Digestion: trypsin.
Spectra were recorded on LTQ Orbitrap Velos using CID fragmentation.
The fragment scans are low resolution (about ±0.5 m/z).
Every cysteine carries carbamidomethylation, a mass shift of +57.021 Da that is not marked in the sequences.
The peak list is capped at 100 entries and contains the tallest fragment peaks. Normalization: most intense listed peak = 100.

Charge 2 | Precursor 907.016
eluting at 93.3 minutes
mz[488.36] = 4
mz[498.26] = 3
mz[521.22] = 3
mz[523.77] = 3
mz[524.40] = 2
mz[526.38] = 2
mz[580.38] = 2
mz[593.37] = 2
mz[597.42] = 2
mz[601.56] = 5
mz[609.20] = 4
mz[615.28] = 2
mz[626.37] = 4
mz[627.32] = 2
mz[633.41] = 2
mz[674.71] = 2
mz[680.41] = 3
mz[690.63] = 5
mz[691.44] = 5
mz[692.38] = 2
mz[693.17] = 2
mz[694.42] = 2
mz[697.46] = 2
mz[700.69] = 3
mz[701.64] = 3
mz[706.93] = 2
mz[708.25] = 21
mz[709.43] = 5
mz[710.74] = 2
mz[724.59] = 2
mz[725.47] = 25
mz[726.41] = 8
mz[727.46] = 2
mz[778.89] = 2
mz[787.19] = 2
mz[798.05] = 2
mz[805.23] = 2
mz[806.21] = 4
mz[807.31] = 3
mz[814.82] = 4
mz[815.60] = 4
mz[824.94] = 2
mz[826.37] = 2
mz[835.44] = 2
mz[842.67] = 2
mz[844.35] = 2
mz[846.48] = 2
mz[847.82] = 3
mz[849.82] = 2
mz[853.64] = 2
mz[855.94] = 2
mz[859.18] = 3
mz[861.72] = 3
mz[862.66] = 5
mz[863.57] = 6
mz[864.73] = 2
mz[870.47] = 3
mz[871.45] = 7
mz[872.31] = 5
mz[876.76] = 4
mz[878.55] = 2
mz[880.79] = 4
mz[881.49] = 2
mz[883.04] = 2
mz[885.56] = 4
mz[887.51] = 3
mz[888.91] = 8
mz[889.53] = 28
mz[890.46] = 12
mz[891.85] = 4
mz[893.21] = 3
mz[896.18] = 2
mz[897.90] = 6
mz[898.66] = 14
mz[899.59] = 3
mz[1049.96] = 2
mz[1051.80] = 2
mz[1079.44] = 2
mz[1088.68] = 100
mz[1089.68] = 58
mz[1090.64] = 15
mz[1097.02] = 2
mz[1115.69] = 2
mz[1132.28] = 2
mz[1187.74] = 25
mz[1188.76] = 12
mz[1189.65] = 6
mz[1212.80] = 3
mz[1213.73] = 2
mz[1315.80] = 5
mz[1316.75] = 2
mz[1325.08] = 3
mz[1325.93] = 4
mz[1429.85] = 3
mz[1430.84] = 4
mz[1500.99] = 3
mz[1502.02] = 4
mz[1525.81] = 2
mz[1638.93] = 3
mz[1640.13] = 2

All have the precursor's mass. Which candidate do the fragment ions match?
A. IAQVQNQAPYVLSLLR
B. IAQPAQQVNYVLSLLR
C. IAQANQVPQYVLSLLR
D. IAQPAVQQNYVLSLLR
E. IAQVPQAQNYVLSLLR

Best fit: C
The counts of b and y ions that match are 13 for A, 11 for B, 17 for C, 12 for D and 12 for E.

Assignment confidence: 0.99
Ion assignments: 1088.68 y9, 1089.68 y9 isotope, 1187.74 y10, 725.47 b7, 708.25 b7-NH3, 1188.76 y10 isotope, 726.41 b7 isotope, 863.57 y7, 709.43 b7-NH3 isotope, 601.56 y5, 1315.80 y11, 626.37 b6, 488.36 y4, 1502.02 y13 isotope, 1212.80 b11, 1500.99 y13, 1638.93 b15, 1429.85 y12, 498.26 b5, 1640.13 b15 isotope, 1316.75 y11 isotope, 864.73 y7 isotope, 627.32 b6 isotope, 1213.73 b11 isotope